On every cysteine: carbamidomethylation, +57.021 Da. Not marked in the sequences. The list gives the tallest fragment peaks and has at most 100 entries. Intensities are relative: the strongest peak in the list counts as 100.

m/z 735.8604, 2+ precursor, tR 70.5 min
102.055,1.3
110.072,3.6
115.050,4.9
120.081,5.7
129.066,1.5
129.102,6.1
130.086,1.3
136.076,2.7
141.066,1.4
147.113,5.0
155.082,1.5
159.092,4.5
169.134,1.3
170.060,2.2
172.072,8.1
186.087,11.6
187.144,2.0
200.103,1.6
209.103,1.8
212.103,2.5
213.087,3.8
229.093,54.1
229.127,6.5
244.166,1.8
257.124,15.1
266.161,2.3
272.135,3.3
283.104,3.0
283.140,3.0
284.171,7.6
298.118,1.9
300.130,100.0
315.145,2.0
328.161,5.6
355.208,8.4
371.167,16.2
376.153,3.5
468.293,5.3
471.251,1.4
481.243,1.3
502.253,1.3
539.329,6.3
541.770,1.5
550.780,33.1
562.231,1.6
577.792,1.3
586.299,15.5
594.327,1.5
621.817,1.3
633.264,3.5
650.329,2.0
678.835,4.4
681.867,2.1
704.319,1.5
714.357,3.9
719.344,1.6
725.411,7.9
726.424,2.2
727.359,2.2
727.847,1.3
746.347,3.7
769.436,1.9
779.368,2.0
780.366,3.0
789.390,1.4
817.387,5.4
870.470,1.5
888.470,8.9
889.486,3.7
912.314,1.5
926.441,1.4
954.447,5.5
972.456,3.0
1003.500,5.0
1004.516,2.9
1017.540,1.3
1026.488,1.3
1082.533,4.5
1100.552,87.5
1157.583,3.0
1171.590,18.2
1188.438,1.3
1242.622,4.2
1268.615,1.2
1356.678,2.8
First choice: [Carbamyl]-AGGAAPDYWALAHK (secure, 99%)
Mods: carbamylation on the N-terminus | Calculated monoisotopic mass: 1469.7052 Da | Matched intensity: 82% | Backbone bonds with an ion: 13 of 13 | Source protein: IQ motif and SEC7 domain-containing protein 1 (IQSEC1, Q6DN90) | Residues: 336-349 | Precursor neutral mass: 1469.706 Da | Order not shown by the fragments: none
Interpreted peaks: y1 147.113; y2 284.171; y3 355.208; y4 468.293; y5 539.329; y6 725.411; y7 888.470; y8 1003.500; y8^2 502.253; y9 1100.552; y9^2 550.780; y10 1171.590; y10^2 586.299; y11 1242.622; y11^2 621.817; y12^2 650.329; y13 1356.678; y13^2 678.835; b1 115.050; b2 172.072; b3 229.093; b4 300.130; b5 371.167; y1-H2O 129.102; y1-NH3 130.086; y2-H2O 266.161; y9-H2O 1082.533; y9-H2O^2 541.770; a4 272.135; int(GA) 129.066; int(GGA) 186.087; int(GAA) 200.103; int(AH) 209.103; int(PD) 213.087; int(GGAA) 257.124; int(PDY) 376.153; int(PDYW) 562.231; int(PDYWA) 633.264; int(PDYWAL) 746.347; imm. H 110.072; imm. Y 136.076; imm. W 159.092

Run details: This sample is of Homo sapiens origin. Sample conditions: strain: U2OS; treatment: untreated; time: 0 h; extract: His10-SUMO-2 conjugate purification (denaturing). The digesting enzyme was trypsin. Fragmentation technique: HCD.